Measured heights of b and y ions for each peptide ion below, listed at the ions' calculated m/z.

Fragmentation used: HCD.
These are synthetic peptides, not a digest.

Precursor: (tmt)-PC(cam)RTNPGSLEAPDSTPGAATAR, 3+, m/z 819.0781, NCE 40
175.12=450 y1 / 246.16=40 y2 / 322.18=140 y7^2 / 347.20=50 y3 / 418.24=70 y4 / 429.73=160 b5^2 / 487.25=80 b2 / 506.76=150 b7^2
546.30=100 y6 / 550.28=509 b8^2 / 606.82=230 b9^2 / 643.35=859 y7 / 671.34=999 b10^2 / 706.86=220 b11^2 / 744.40=160 y8 / 812.90=230 b13^2
831.43=859 y9 / 856.42=70 y18^2 / 858.45=140 b5 / 906.94=50 y19^2 / 946.46=260 y10 / 1043.51=819 y11 / 1099.55=90 b8 / 1114.55=310 y12
1212.64=60 b9 / 1243.59=110 y13 / 1341.68=280 b10 / 1412.72=90 b11

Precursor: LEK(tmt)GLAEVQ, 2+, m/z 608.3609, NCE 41
147.08=999 y1 / 243.13=70 b2 / 246.14=310 y2 / 487.30=140 y7^2 / 600.39=330 b3 / 657.41=519 b4 / 770.50=450 b5 / 841.53=460 b6
970.58=430 b7

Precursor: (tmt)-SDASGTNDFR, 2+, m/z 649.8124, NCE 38
175.12=140 y1 / 317.20=40 b1 / 322.19=999 y2 / 432.23=180 b2 / 437.21=20 y3 / 503.27=70 b3 / 590.30=70 b4 / 647.32=50 b5
709.33=20 y6 / 748.37=40 b6 / 796.36=20 y7 / 862.41=40 b7 / 867.40=100 y8 / 977.44=290 b8 / 982.42=20 y9

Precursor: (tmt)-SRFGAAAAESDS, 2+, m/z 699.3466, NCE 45
106.05=260 y1 / 221.08=360 y2 / 308.11=40 y3 / 317.20=120 b1 / 410.24=769 b6^2 / 445.76=999 b7^2 / 473.30=140 b2 / 481.27=470 b8^2
545.80=320 b9^2 / 589.31=40 b10^2 / 620.37=10 b3 / 646.83=70 b11^2 / 677.39=50 b4 / 748.43=140 b5 / 819.47=250 b6 / 890.50=280 b7
961.54=90 b8 / 1090.58=40 b9

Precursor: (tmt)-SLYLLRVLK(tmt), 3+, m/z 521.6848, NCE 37
317.20=190 b1 / 372.77=60 y4^2 / 376.28=989 y1 / 429.31=60 y5^2 / 430.29=330 b2 / 485.85=80 y6^2 / 488.31=509 b6^2 / 489.36=929 y2
567.38=170 y7^2 / 588.43=759 y3 / 593.35=819 b3 / 623.93=140 y8^2 / 706.43=999 b4 / 819.52=180 b5

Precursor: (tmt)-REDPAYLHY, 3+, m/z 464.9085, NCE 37
182.08=30 y1 / 193.64=40 b1^2 / 258.16=70 b2^2 / 315.67=999 b3^2 / 319.14=170 y2 / 364.20=30 b4^2 / 386.27=10 b1 / 399.72=210 b5^2
432.22=20 y3 / 481.25=290 b6^2 / 515.31=10 b2 / 537.79=60 b7^2 / 595.29=10 y4 / 630.34=180 b3 / 763.38=20 y6 / 798.43=110 b5
961.49=110 b6 / 1074.58=10 b7

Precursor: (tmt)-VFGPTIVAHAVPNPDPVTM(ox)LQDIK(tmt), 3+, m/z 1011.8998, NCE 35
329.24=150 b1 / 376.28=320 y1 / 423.27=30 y5^2 / 476.31=90 b2 / 489.36=370 y2 / 533.33=80 b3 / 576.34=500 b9^2 / 604.39=140 y3
611.86=519 b10^2 / 645.37=70 y9^2 / 661.40=120 b11^2 / 731.43=230 b5 / 732.45=200 y4 / 751.41=30 y11^2 / 766.94=30 b13^2 / 844.51=470 b6
845.53=240 y5 / 856.96=20 y13^2 / 872.98=40 b15^2 / 943.58=420 b7 / 992.56=40 y6 / 1014.62=999 b8 / 1093.61=70 y7 / 1151.68=160 b9
1222.71=190 b10 / 1289.73=140 y9 / 1321.78=120 b11 / 1501.81=40 y11 / 1532.88=20 b13 / 1712.91=50 y13

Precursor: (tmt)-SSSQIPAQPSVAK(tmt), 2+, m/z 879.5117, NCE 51
317.20=596 b1 / 376.28=262 y1 / 404.23=676 b2 / 447.31=303 y2 / 491.27=999 b3 / 546.38=71 y3 / 619.32=908 b4 / 633.41=50 y4
730.47=111 y5 / 732.41=121 b5 / 829.46=10 b6

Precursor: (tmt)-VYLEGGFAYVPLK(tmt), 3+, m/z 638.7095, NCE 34
293.71=260 y3^2 / 343.24=30 y4^2 / 376.28=330 y1 / 489.36=130 y2 / 492.30=40 b2 / 586.41=999 y3 / 605.39=40 b3 / 685.48=70 y4
734.43=80 b4 / 848.47=370 b6 / 995.54=150 b7 / 1066.58=340 b8 / 1229.64=130 b9 / 1328.71=30 b10

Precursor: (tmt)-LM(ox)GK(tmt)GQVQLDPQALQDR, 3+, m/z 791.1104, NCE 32
175.12=230 y1 / 290.15=20 y2 / 343.25=90 b1 / 418.20=30 y3 / 531.29=20 y4 / 545.33=30 b6^2 / 594.86=20 b7^2 / 602.33=40 y5
658.89=30 b8^2 / 730.38=20 y6 / 772.95=80 b10^2 / 827.44=999 y7 / 941.52=20 y15^2 / 942.46=40 y8 / 1183.61=30 y10 / 1282.68=20 y11
1467.76=20 y13

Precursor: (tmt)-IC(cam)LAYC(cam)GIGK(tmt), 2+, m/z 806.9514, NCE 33
343.25=949 b1 / 376.28=390 y1 / 433.30=969 y2 / 503.28=709 b2 / 546.38=190 y3 / 603.40=599 y4 / 616.37=589 b3 / 687.41=999 b4
763.43=759 y5 / 850.47=500 b5 / 926.50=759 y6 / 997.53=589 y7 / 1010.50=220 b6 / 1067.52=250 b7 / 1110.62=260 y8 / 1180.61=280 b8
1237.63=70 b9 / 1270.65=709 y9

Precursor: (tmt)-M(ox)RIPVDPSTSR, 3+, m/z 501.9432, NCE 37
175.12=90 y1 / 262.15=10 y2 / 267.16=20 b2^2 / 274.15=30 y5^2 / 363.20=10 y3 / 429.72=20 y8^2 / 450.23=40 y4 / 479.27=90 b6^2
547.28=999 y5 / 564.31=60 y10^2 / 662.31=50 y6 / 858.43=60 y8 / 971.52=10 y9